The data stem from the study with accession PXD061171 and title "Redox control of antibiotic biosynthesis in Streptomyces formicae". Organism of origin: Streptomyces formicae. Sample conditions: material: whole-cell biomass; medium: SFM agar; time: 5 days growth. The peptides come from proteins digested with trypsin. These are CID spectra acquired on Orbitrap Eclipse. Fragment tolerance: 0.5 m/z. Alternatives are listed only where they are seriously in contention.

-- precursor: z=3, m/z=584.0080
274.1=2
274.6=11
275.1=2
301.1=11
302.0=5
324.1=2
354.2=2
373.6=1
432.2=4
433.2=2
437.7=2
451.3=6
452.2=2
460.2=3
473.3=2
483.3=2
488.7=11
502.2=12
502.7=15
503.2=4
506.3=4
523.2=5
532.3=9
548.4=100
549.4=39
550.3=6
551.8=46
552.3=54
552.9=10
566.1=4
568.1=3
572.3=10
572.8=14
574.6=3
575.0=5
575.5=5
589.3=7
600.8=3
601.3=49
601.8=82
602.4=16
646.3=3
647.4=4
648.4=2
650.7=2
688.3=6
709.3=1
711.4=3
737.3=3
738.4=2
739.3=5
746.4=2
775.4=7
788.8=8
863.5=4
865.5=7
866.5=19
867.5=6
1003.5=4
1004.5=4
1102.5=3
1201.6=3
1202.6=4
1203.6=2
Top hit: (+304.21)-SGYVYEVVPK(+304.21) as its M+1 isotope
Certainty: more likely than not, 80%
Also possible: other (less likely, 20%)
Peak labels:
- y2, 548.4
- b8^2+, 601.8
- b7^2+, 552.3
- y2 iso1, 549.4
- b6^2+, 502.7
- y2^2+, 274.6
- y1, 451.3
- y3, 647.4
- b6, 1003.5
- b8, 1201.6
- b4, 711.4
- b7, 1102.5
- y4, 746.4
- y3 iso1, 648.4
- y1 iso1, 452.2